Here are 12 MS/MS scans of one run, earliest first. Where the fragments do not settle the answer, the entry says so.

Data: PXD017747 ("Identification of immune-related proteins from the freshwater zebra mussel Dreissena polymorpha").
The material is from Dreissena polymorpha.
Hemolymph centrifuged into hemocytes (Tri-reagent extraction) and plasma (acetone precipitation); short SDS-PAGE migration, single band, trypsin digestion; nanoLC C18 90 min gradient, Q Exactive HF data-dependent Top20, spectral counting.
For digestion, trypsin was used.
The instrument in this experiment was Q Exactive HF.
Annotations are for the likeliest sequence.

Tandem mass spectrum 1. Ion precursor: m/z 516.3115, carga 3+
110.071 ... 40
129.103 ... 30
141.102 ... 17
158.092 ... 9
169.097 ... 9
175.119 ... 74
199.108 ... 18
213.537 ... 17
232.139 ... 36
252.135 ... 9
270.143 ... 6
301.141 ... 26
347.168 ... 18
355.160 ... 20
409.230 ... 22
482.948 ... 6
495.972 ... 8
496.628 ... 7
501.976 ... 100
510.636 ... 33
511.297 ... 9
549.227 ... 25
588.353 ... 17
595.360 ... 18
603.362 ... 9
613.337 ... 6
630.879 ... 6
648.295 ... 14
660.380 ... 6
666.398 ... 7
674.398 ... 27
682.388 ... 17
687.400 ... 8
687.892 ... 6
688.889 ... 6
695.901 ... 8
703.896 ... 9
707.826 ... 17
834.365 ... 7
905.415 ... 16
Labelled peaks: nothing assigned
Peptide matches: none found

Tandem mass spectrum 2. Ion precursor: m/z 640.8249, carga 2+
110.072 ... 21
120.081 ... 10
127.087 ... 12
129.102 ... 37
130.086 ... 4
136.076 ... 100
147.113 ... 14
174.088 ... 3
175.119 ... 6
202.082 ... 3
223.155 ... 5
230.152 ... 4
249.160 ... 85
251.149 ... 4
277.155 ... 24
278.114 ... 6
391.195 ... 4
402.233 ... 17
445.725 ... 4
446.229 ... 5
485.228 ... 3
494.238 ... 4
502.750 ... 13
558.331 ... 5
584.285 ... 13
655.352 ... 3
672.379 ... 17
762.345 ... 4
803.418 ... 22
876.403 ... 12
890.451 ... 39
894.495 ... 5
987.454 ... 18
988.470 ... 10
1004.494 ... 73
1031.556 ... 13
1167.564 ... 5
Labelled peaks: 147.113: y1 +K, 402.233: y4 +PGT, 558.331: y5 +R, 672.379: y6 +N, 803.418: y7 +M, 890.451: y8 +S, 445.725: y8++, 1004.494: y9 +N, 502.750: y9++, 1167.564: y10 +Y, 584.285: y10++, 277.155: b2 +LY, 391.195: b3 +N, 129.102: y1-H2O, 130.086: y1-NH3, 230.152: y2-H2O, 655.352: y6-NH3, 987.454: y9-NH3, 494.238: y9-NH3++, 249.160: a2, 174.088: int NS-CO, 202.082: int NS, 278.114: int YN, 136.076: imm(Y)
Peptide matches:
- LYNSMNRPGTK - 99%
Precursor mass error: +0.7 ppm; Taxon: Dreissena polymorpha; Residues whose order the peaks leave open: P8-T10

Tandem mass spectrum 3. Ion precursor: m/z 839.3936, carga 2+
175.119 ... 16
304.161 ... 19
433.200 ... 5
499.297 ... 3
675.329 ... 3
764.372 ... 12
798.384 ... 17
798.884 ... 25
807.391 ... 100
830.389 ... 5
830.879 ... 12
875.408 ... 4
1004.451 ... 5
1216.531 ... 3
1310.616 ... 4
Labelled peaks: 175.119: y1 +R, 304.161: y2 +E, 433.200: y3 +E, 675.329: y5 +LE, 875.408: y7 +AE, 1004.451: y8 +E, 1216.531: y10-CH4SO, 1310.616: b11-CH4SO, 807.391: prec-CH4SO++, 830.389: prec-H2O++, 830.879: prec-NH3++
Peptide matches:
- QLREM[+15.9949]EAELEEER - 99%
Precursor mass error: +3.0 ppm; Taxon: Dreissena polymorpha; Residues whose order the peaks leave open: Q1-M5, A7-E8, L9-E10

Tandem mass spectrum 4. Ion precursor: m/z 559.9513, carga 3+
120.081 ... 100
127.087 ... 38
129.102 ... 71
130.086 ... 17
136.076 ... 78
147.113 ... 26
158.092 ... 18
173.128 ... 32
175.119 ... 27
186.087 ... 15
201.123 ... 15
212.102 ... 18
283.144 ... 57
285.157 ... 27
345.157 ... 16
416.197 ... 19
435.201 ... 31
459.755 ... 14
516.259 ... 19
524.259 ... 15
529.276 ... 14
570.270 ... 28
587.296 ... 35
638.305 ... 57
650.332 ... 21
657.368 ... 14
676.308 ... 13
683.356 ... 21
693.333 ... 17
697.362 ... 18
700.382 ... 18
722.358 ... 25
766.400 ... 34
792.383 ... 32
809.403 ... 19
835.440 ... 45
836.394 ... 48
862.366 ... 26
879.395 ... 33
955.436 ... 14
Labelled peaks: nothing assigned
Peptide matches: no peptide assigned

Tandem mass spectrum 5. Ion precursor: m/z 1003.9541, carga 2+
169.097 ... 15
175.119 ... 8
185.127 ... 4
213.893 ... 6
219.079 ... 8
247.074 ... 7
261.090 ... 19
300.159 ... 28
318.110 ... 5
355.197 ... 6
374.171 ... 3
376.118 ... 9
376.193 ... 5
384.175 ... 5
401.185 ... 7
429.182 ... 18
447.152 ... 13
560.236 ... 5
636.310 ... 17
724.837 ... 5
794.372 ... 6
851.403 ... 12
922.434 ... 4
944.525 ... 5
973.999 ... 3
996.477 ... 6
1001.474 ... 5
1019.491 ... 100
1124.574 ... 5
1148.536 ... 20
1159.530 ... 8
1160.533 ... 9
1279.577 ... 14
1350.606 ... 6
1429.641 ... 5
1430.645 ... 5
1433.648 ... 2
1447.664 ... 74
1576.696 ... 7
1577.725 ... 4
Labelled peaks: 175.119: y1 +R, 376.193: y3 +SN, 636.310: y5 +PY, 794.372: y7 +GT, 851.403: y8 +G, 922.434: y9 +A, 1019.491: y10 +P, 1148.536: y11 +E, 1279.577: y12 +M, 1350.606: y13 +A, 1447.664: y14 +P, 1576.696: y15 +E, 185.127: b2 +IA, 300.159: b3 +D, 560.236: b5 +ME, 1001.474: y10-H2O, 1429.641: y14-H2O, 1430.645: y14-NH3, 169.097: int PA, 219.079: int DM-CO, 247.074: int DM, 261.090: int ME, 318.110: int ADM, 376.118: int DME, 429.182: int MEPA, 447.152: int ADME
Peptide matches:
- IADMEPAMEPAGGTPYSNR - 99%
Precursor mass error: +3.1 ppm; Residues whose order the peaks leave open: I1-A2, G13-T14, P15-Y16, S17-N18

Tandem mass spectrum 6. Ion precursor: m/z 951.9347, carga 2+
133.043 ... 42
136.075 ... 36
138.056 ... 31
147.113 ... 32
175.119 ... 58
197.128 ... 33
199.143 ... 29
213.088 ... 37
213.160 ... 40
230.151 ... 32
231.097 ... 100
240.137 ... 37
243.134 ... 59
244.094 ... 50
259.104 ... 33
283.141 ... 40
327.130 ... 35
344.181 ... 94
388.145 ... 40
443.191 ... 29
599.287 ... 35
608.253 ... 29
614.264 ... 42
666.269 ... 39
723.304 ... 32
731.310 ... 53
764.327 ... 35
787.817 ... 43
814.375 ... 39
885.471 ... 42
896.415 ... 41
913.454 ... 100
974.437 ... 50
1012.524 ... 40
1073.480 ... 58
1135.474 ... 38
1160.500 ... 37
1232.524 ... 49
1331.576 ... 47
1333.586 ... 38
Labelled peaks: nothing assigned
Peptide matches: not identified

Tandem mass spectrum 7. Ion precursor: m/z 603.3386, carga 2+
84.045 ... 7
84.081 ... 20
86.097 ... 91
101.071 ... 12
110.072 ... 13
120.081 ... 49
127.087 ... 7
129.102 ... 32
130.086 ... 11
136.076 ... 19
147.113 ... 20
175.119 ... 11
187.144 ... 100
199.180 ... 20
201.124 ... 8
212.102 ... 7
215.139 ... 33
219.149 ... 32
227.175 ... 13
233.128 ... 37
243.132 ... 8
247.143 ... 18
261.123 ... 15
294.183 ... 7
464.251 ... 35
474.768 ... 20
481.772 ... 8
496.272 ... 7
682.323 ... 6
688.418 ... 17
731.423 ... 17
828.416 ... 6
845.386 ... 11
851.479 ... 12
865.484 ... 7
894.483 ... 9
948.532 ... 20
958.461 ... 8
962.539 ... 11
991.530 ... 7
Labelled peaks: nothing assigned
Peptide matches: unknown

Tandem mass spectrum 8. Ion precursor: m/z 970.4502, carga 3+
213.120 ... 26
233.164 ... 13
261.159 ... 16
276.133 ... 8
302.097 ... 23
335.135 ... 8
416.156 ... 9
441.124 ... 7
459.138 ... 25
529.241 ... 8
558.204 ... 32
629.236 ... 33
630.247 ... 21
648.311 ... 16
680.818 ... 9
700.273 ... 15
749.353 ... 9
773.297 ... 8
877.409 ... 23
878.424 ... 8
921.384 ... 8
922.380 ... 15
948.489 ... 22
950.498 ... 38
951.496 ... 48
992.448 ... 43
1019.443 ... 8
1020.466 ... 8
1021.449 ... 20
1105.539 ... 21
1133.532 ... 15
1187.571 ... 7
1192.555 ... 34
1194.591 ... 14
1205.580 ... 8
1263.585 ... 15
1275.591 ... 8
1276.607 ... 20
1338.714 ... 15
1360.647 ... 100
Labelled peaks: nothing assigned
Peptide matches: none found

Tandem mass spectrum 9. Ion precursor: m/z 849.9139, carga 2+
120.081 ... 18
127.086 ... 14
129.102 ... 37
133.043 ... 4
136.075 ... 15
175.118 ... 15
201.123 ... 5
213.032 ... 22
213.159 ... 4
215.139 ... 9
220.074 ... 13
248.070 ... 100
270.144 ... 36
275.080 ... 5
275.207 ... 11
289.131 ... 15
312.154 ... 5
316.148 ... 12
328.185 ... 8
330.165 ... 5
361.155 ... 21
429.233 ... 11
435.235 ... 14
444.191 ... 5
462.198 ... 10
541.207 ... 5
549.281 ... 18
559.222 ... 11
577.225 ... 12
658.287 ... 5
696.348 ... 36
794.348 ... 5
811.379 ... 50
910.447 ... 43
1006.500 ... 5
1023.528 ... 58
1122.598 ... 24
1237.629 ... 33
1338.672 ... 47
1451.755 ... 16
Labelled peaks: nothing assigned
Peptide matches: no reliable match

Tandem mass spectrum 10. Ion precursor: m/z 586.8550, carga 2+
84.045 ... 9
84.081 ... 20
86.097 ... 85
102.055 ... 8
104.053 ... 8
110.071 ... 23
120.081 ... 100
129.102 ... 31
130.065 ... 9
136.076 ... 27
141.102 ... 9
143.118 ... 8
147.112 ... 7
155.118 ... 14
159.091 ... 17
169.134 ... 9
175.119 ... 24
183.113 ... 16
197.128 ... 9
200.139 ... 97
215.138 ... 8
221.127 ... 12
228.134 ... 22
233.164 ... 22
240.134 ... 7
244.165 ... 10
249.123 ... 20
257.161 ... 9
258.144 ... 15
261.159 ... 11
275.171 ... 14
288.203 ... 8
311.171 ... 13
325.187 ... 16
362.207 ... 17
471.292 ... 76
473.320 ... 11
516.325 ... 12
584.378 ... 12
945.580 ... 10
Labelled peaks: nothing assigned
Peptide matches: unknown

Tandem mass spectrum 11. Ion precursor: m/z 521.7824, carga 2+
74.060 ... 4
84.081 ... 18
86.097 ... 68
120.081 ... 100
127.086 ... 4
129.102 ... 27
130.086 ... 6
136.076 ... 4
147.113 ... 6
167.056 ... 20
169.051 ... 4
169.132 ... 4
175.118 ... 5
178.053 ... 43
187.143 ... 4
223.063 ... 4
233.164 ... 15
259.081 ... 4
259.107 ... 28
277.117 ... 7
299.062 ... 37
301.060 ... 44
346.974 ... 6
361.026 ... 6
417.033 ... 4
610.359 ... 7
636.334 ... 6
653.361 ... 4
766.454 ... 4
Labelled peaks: nothing assigned
Peptide matches: no reliable match

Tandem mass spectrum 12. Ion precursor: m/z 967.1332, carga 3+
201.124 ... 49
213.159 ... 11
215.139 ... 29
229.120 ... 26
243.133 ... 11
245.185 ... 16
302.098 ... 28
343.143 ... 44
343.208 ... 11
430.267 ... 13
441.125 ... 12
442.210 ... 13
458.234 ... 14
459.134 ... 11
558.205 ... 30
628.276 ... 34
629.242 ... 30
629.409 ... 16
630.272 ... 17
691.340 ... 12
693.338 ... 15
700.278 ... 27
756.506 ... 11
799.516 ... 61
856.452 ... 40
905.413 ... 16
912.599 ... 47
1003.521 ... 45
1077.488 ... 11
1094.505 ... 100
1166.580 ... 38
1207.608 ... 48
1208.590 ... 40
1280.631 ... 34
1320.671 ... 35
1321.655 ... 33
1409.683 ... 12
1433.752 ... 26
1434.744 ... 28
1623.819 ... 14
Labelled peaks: 245.185: y2 +LI, 215.139: b2 +TL, 856.452: b7, 1003.521: b8 +F, 1166.580: b9 +Y, 1280.631: b10 +N, 691.340: b11++ +T
Peptide matches:
- TLRDIEQFYNTQIEEM[+15.9949]PMNVADLI - 60%
- TLRDIEQFYNTQIEEMPM[+15.9949]NVADLI - 30%
These differ only in where the modification sits.
Taxon: Dreissena polymorpha